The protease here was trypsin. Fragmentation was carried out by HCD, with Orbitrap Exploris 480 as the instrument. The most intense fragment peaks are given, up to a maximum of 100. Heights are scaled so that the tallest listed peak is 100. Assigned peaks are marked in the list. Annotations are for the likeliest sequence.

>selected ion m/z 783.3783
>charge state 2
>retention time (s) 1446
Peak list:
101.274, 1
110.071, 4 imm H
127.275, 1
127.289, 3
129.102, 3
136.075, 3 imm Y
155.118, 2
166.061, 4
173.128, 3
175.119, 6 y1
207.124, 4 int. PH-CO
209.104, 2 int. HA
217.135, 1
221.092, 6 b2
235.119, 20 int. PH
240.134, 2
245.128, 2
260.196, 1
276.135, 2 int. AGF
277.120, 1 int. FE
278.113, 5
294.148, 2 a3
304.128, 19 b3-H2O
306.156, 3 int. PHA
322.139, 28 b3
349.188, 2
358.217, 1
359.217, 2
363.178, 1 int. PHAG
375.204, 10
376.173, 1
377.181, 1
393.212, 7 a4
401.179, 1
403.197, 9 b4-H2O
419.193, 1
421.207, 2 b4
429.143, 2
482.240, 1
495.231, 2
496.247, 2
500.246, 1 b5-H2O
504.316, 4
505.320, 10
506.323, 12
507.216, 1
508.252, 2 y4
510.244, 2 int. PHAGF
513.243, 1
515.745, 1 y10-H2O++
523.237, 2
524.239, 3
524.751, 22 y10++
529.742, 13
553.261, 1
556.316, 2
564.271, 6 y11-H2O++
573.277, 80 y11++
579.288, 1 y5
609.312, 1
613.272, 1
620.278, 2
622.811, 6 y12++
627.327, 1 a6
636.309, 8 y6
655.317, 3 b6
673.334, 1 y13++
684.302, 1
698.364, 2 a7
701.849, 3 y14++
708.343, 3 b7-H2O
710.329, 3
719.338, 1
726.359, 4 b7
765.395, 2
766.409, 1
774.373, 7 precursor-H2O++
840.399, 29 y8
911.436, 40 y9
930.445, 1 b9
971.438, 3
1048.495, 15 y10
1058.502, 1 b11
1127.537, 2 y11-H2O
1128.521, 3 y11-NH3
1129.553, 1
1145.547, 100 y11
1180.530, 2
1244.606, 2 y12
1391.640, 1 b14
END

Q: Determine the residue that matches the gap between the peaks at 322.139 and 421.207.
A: It works out to 99.068, which fits valine (V) (residue mass 99.068).

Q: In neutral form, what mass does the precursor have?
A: The calculation (m/z − 1.00728) × 2 returns 1564.742 Da.

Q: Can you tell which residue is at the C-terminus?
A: R = arginine.

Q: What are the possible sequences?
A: YGTVPHAGFGAGFER (confidence 0.99)